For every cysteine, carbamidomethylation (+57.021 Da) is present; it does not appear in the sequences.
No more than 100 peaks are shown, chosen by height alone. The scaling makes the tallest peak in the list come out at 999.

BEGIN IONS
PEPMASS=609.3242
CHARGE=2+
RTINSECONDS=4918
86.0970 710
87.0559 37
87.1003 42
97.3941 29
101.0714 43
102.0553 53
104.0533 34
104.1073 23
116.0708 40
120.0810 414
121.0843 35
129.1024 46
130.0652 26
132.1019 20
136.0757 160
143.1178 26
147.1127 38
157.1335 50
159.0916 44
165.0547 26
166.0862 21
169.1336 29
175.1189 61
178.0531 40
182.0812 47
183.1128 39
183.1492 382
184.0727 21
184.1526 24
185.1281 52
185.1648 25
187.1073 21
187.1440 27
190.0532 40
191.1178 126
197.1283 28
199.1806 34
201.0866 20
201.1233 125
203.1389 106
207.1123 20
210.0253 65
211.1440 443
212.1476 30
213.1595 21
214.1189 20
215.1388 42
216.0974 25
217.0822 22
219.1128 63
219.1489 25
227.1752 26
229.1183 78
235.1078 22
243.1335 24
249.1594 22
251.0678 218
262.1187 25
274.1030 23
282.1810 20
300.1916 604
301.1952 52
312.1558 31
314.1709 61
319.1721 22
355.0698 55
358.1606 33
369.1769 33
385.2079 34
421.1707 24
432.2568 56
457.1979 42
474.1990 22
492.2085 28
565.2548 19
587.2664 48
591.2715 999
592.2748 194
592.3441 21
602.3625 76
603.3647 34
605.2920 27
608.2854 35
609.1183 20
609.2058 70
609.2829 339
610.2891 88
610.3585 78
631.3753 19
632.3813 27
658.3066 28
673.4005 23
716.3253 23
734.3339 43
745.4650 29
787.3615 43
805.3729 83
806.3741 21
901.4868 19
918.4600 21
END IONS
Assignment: AFSDALEAIPLA, 0.99
Modified residues: none
Formula: C56H88N12O18
Theoretical neutral mass: 1216.6340 Da
Mass error: -0.1 ppm
Bond coverage: 8 of 11
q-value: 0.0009
From protein: T-complex protein 1 subunit epsilon (PLOB_00029034, A0ABN8S1S9)
Location: 456-467
Taxon: Porites lobata
Observed mass: 1216.634 Da
Specificity: one end was not made by the enzyme
Residues the ladder does not order: A1-F2, S3-D4, L11-A12
Matched peaks:
- Imm-L/I, 86.0970
- y3, 300.1916
- Imm-F, 120.0810
- a2, 191.1178
- y2, 203.1389
- b8, 805.3729
- b2, 219.1128
- internal ALE, 314.1709
- Imm-E, 102.0553
- y2-H2O, 185.1281
- y3 13C, 301.1952
- b8-H2O, 787.3615
- b7, 734.3339
- Imm-L/I 13C, 87.1003
- Imm-F 13C, 121.0843
- internal ALEA, 385.2079
- b5, 492.2085
- b6, 605.2920
- b4, 421.1707
- b7-H2O, 716.3253
- internal SDA, 274.1030
- b5-H2O, 474.1990
- b9, 918.4600
- b8 13C, 806.3741
- y3-H2O, 282.1810

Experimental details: Species of origin: Porites lobata. Recorded for this sample: material: coral fragment; extract: host S9 post-mitochondrial protein fraction, tryptic digest. The sample was digested using trypsin. Instrument and fragmentation method: Q Exactive, HCD.